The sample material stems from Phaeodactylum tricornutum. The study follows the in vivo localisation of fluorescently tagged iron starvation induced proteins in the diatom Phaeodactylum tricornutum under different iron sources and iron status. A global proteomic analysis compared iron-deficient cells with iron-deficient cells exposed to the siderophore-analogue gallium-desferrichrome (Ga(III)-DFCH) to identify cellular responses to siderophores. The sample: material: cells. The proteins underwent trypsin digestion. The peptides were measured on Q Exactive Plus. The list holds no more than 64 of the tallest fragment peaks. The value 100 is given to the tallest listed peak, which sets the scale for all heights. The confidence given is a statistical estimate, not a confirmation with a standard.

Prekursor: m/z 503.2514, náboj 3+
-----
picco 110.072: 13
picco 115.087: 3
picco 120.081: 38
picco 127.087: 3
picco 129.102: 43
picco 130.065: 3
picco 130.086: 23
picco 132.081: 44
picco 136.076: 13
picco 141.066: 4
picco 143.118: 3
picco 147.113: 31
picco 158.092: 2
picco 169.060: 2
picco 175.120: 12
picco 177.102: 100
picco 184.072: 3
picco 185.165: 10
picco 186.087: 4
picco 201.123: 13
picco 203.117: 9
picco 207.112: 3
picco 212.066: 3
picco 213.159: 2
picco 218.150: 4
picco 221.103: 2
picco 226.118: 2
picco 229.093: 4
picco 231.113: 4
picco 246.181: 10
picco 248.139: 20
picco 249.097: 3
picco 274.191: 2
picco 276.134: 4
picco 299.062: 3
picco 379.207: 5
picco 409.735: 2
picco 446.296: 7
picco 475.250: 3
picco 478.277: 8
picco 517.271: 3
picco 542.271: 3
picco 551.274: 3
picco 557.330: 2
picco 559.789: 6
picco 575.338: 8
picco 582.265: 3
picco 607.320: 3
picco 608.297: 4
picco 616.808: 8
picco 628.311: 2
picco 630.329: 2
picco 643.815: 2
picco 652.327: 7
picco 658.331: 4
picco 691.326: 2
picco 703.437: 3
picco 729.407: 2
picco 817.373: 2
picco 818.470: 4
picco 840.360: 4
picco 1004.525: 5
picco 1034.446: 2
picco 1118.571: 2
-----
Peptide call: [Carbamidomethyl]-FANNGEDKESLVK - probable
Mods: carbamidomethylation on the N-terminus; Calculated mass: 1506.7314 Da; Bonds covered: 10 of 12; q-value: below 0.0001; Organism: Phaeodactylum tricornutum; Measured neutral mass: 1506.732 Da; Order taken from the database: G5-E6, S10-L11
Fragment ions: 147.11 -> y1, 246.18 -> y2, 446.30 -> y4, 575.34 -> y5, 703.44 -> y6, 409.74 -> y7(2+), 1004.53 -> y9, 1118.57 -> y10, 559.79 -> y10(2+), 616.81 -> y11(2+), 652.33 -> y12(2+), 276.13 -> b2, 129.10 -> y1-H2O, 130.09 -> y1-NH3, 557.33 -> y5-H2O, 551.27 -> y10-NH3(2+), 608.30 -> y11-NH3(2+), 643.82 -> y12-NH3(2+), 177.10 -> a1, 248.14 -> a2, 158.09 -> AN-CO internal, 185.17 -> LV-CO internal, 186.09 -> AN internal, 201.12 -> SL internal, 213.16 -> LV internal, 229.09 -> NN internal, 120.08 -> imm F